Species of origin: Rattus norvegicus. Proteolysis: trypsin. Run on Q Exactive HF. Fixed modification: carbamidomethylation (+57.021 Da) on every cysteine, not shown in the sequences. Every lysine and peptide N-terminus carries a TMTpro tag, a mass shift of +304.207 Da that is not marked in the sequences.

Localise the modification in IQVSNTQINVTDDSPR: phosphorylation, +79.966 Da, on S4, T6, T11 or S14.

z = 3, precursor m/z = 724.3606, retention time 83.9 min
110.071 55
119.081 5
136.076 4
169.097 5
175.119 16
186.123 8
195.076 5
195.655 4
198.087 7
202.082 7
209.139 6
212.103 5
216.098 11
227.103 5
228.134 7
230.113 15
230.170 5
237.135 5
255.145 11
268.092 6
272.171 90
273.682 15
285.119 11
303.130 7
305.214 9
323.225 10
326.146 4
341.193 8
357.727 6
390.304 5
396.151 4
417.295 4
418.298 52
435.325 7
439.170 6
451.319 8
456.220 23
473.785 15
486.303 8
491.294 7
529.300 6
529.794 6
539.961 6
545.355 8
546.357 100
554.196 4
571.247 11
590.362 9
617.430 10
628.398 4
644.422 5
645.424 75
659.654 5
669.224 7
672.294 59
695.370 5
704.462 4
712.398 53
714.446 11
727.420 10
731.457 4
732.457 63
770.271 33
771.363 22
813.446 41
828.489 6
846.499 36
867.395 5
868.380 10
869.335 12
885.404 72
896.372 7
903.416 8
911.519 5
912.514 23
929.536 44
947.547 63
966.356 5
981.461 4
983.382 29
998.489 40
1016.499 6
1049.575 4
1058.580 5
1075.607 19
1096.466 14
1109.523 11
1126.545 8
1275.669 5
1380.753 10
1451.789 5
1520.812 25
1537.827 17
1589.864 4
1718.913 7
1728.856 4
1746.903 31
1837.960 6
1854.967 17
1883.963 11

The modification must be on S14, not on T11, to fit y3 at 439.170, y4 at 554.196 and y5 at 669.224. With the modification on S14 there is a fit to y6 at 770.271, b6 at 947.547 and y8 at 983.382; with it on T6 there is not. b4 at 732.457, b5 at 846.499 and b6 at 947.547 will fit S14 but will not fit S4. The modification sits at S14, so the peptide is IQVSNTQINVTDDS[+79.9663]PR.

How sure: 0.99
Matched peaks:
175.119	y1
198.087	NT-H2O internal
202.082	SN internal
212.103	TQ-H2O internal
216.098	NT internal
228.134	QV internal
230.113	TQ internal
255.145	y2-NH3
272.171	y2
285.119	SNT-H2O internal
303.130	SNT internal
305.214	cleaved tag
341.193	y3-H3PO4
390.304	a1
418.298	b1
439.170	y3
456.220	y4-H3PO4
546.357	b2
554.196	y4
571.247	y5-H3PO4
617.430	a3
628.398	b3-NH3
645.424	b3
669.224	y5
672.294	y6-H3PO4
704.462	a4
714.446	b4-H2O
732.457	b4
770.271	y6
771.363	y7-H3PO4
828.489	b5-H2O
846.499	b5
868.380	y15-H2O^2
869.335	y7
885.404	y8-H3PO4
929.536	b6-H2O
947.547	b6
966.356	y8-NH3
983.382	y8
998.489	y9-H3PO4
1058.580	b7-NH3
1075.607	b7
1096.466	y9
1126.545	y10-H3PO4